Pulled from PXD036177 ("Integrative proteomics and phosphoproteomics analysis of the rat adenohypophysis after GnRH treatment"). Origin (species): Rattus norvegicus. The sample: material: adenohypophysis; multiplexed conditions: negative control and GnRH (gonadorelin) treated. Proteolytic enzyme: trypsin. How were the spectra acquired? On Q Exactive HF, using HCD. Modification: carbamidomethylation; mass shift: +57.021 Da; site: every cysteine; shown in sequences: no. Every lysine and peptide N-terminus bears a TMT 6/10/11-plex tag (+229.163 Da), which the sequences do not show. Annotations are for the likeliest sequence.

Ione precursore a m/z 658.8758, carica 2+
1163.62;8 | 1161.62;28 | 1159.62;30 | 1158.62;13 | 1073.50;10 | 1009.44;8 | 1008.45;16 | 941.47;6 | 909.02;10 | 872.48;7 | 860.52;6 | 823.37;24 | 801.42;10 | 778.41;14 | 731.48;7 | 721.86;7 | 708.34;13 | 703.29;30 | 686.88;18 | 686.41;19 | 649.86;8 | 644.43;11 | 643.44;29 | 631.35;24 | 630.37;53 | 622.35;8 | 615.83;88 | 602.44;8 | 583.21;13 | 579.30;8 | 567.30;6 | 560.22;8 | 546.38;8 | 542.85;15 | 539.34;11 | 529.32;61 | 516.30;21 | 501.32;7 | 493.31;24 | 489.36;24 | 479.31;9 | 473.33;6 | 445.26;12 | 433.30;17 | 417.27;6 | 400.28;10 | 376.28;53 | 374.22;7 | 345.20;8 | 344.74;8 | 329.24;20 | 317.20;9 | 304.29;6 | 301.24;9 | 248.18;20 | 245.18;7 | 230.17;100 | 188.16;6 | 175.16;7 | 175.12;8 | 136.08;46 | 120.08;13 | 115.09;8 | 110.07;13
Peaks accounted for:
imm F 120.08
imm Y 136.08
intact tag 230.17
b1+ 317.20
b2+ 374.22
y1+ 376.28
a3+ 417.27
b3+ 445.26
y2+ 539.34
parent-H2O++ 649.86
y3+ 686.41
b5+ 778.41
y4+ 872.48
b6+ 941.47
Top hit: SGAWFYK
Est. probability: 0.99
Formula: C59[13C]8H95N11[15N]2O14; Precursor error: +3.0 ppm; Matched intensity: 28%; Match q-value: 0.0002; From protein: Rab effector Noc2 (Rph3al, O54880); Order not shown by the fragments: none